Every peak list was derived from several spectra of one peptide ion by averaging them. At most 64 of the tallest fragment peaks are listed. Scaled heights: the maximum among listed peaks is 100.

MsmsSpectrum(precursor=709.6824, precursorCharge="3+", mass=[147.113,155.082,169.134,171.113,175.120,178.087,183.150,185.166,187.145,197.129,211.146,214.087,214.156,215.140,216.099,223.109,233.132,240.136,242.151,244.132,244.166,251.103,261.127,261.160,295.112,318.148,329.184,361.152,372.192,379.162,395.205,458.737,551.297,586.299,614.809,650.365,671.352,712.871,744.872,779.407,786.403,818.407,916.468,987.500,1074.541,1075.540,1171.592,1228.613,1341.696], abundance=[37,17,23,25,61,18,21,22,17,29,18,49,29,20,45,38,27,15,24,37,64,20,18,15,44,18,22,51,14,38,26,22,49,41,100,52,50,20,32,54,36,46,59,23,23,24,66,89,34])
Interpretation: YSQIFM(ox)IGPSAHEVGVGYR (prob. 0.99)
Elemental formula: C96H143N25O28S; Calculated monoisotopic mass: 2126.0255 Da; Share of listed intensity explained: 78%; Source protein: Fe(3+) dicitrate transport protein FecA (fecA, P13036); Species: Escherichia coli
Marked peaks: {"y_1": 175.120, "y_3": 395.205, "y_5": 551.297, "y_6": 650.365, "y_7": 779.407, "y_8": 916.468, "y_8^2": 458.737, "y_9": 987.500, "y_10": 1074.541, "y_11": 1171.592, "y_11^2": 586.299, "y_12": 1228.613, "y_12^2": 614.809, "y_13": 1341.696, "y_13^2": 671.352, "y_14^2": 744.872, "y_15^2": 818.407, "b_2": 251.103, "b_3": 379.162, "y_14-64^2": 712.871, "y_15-64^2": 786.403, "b_3-18": 361.152, "a_2": 223.109, "int GP": 155.082, "int IG": 171.113, "int QI-28": 214.156, "int SQ": 216.099, "int M(ox)I-28": 233.132, "int QI": 242.151, "int M(ox)I": 261.127, "int IF": 261.160, "int FM(ox)": 295.112, "int M(ox)IG": 318.148, "int SQI": 329.184, "y_10+i": 1075.540}

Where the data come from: Taxonomy: Escherichia coli. Ion dissociation was performed by HCD.